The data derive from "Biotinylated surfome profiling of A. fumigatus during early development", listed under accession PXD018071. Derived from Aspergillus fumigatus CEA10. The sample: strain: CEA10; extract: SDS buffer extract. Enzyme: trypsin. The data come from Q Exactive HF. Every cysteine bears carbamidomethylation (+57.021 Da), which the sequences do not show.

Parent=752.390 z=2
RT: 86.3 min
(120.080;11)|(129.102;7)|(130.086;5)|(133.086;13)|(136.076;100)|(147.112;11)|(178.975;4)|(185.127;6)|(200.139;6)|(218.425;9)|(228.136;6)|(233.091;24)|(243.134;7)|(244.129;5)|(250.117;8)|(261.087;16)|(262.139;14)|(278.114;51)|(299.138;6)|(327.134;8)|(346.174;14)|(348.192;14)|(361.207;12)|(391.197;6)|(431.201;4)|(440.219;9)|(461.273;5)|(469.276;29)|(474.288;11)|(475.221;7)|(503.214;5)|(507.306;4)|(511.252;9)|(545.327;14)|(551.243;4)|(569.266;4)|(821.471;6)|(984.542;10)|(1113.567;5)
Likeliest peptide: YNLEYYLALVDK
Assignment confidence: almost certain, 99%
PTMs: none; Bond coverage: 9 of 11; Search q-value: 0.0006; Source protein: Pyruvate carboxylase (KXV57_001557, A0A8H4IDC9); Observed mass: 1502.765 Da; Order taken from the database: Y1-N2, Y6-L7
Explained peaks: y1-H2O at 129.102; y1-NH3 at 130.086; imm. Y at 136.076; y1 at 147.112; int(LA) at 185.127; int(LE) at 243.134; y2-H2O at 244.129; a2 at 250.117; b2-NH3 at 261.087; y2 at 262.139; b2 at 278.114; int(YY-CO) at 299.138; int(YY) at 327.134; int(YLA) at 348.192; y3 at 361.207; b3 at 391.197; int(YYL) at 440.219; int(YLAL) at 461.273; y4 at 474.288; b4-NH3 at 503.214; int(YYLA) at 511.252; y5 at 545.327; y7 at 821.471; y8 at 984.542; y9 at 1113.567